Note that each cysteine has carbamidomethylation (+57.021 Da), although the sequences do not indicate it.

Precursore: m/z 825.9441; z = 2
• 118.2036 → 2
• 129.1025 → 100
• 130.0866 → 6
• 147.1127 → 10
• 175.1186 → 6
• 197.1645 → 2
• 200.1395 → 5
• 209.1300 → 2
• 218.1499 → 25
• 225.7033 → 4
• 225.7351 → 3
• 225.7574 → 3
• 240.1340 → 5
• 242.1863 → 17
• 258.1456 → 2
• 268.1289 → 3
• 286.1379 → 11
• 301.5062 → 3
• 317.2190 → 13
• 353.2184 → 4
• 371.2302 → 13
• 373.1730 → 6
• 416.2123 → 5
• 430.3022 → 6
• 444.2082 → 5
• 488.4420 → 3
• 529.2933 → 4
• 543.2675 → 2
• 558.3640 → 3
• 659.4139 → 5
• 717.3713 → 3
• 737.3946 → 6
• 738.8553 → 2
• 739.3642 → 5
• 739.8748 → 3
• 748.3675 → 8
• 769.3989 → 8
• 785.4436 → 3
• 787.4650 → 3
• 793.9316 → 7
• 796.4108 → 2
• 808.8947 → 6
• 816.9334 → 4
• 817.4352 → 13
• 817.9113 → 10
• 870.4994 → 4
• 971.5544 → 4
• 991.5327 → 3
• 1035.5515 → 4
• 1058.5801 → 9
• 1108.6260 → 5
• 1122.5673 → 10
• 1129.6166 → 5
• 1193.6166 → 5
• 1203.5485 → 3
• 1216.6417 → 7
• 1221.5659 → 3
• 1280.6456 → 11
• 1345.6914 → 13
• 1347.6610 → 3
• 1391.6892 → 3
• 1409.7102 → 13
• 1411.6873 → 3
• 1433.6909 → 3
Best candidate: IKESASTM(+15.99)QTQLVAK (0.99)
PTMs: oxidation on M8
Molecular formula: C69H123N19O25S
Calculated monoisotopic mass: 1649.8658 Da
Error: +4.7 ppm
Share of listed intensity explained: 74%
Backbone bonds with an ion: 14 of 14
From protein: Tellurite resistance TerB family protein (OGH68_17955, A0ABY6I864)
Location: 7-21
Species: Streptomyces peucetius
Observed mass: 1649.874 Da
Marked peaks: 129.1025 [y1-H2O] | 130.0866 [y1-NH3] | 147.1127 [y1] | 200.1395 [y2-H2O] | 218.1499 [y2] | 240.1340 [int. KE-H2O] | 242.1863 [b2] | 258.1456 [int. KE] | 317.2190 [y3] | 353.2184 [b3-H2O] | 371.2302 [b3] | 416.2123 [int. KESA] | 430.3022 [y4] | 529.2933 [b5] | 558.3640 [y5] | 659.4139 [y6] | 717.3713 [b7] | 737.3946 [y14-CH4SO^2+] | 769.3989 [y14^2+] | 787.4650 [y7] | 816.9334 [precursor-H2O^2+] | 817.4352 [precursor-NH3^2+] | 870.4994 [y8-CH4SO] | 971.5544 [y9-CH4SO] | 1035.5515 [y9] | 1058.5801 [y10-CH4SO] | 1122.5673 [y10] | 1129.6166 [y11-CH4SO] | 1193.6166 [y11] | 1203.5485 [b11-H2O] | 1221.5659 [b11] | 1280.6456 [y12] | 1345.6914 [y13-CH4SO] | 1391.6892 [y13-H2O] | 1409.7102 [y13]

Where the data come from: The sample under study is from Streptomyces peucetius subsp. caesius. The sample was digested using trypsin. Fragment spectra were generated by HCD and measured on Q Exactive HF.